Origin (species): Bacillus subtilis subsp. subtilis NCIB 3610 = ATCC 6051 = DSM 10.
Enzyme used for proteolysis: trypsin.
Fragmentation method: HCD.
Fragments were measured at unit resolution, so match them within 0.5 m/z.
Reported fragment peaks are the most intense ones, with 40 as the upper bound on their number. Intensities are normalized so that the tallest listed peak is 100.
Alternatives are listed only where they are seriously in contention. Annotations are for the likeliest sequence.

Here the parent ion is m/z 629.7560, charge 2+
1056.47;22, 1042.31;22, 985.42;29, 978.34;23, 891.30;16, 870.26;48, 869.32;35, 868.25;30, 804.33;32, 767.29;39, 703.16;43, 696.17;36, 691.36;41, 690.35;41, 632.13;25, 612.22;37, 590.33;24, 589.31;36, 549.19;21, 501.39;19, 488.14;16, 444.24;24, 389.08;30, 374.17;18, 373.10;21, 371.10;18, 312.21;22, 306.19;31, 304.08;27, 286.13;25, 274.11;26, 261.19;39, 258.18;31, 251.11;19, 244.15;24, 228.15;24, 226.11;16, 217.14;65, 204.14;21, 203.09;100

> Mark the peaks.
- y2, 306.19
- y4, 549.19
- y5, 696.17
- y6, 767.29
- y7, 868.25
- y9, 1042.31
- b2, 217.14
- b3, 304.08
- b3-H2O, 286.13
- b4-H2O, 373.10

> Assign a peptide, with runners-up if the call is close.
TDSSTAM[+15.9949]QDMR (prob. 98%)